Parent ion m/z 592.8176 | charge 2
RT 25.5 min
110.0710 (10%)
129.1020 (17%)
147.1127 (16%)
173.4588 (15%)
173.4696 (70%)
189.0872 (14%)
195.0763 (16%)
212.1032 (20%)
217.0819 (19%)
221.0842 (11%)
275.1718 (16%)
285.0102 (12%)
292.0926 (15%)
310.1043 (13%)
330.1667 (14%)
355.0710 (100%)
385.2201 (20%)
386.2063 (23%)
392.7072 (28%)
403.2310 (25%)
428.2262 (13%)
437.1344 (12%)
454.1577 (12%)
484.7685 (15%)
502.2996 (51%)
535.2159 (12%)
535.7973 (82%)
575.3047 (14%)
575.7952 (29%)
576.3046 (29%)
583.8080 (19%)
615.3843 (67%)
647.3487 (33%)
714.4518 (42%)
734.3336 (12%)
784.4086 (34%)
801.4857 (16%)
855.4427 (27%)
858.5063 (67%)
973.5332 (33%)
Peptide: NPDGSVLVQQK
Posterior probability: 99%
Other candidates: n/a
Modified residues: none
Elemental formula: C50H85N15O18
Mass error: +0.8 ppm
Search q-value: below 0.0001
Measured neutral mass: 1183.621 Da
Peak labels:
129.1020	y1-H2O
147.1127	y1
195.0763	b2-NH3
212.1032	b2
275.1718	y2
310.1043	b3-NH3
385.2201	y3-H2O
386.2063	y3-NH3
403.2310	y3
454.1577	b5-NH3
502.2996	y4
535.7973	y10^2
583.8080	precursor-H2O^2
615.3843	y5
714.4518	y6
801.4857	y7
858.5063	y8
973.5332	y9

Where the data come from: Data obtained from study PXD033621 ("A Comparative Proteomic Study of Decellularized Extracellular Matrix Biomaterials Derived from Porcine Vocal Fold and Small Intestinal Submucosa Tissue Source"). The sample was prepared from Sus scrofa. Peptides were generated by digestion with trypsin. Which instrument? Orbitrap Fusion.